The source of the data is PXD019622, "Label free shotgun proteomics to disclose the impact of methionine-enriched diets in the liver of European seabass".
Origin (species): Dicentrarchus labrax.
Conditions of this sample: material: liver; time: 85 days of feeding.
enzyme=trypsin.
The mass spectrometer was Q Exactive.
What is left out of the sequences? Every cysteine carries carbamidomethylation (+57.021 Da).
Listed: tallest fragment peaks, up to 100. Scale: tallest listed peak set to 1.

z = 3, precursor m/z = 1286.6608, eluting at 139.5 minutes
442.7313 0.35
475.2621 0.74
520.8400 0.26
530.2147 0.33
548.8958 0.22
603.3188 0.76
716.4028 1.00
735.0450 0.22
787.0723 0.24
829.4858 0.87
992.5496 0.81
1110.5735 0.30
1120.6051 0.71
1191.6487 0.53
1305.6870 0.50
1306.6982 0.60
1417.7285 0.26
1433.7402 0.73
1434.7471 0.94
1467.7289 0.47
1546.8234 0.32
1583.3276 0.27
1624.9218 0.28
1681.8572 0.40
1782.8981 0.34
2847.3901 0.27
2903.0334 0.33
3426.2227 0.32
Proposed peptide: IDEPLEGSEDRIITITGTQDQIQNAQYLLQNSVR
ID confidence: very likely
Next best: none
Mods: none | Mass error: +4.2 ppm | Explained intensity: 73% | Bond coverage: 13 of 33 | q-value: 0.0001 | Protein match: Heterogeneous nuclear ribonucleoprotein K (hnrpkl, A0A8P4G2A4) | Order not fixed by the main ion series: I1-I13, T14-I15, G17-Q21, N31-R34
Annotated peaks: 475.2621 = y4 | 603.3188 = y5 | 716.4028 = y6 | 829.4858 = y7 | 992.5496 = y8 | 1120.6051 = y9 | 1191.6487 = y10 | 1305.6870 = y11 | 1306.6982 = y11 M+1 | 1433.7402 = y12 | 1434.7471 = y12 M+1 | 1467.7289 = b13 | 1546.8234 = y13 | 1681.8572 = b15 | 1782.8981 = b16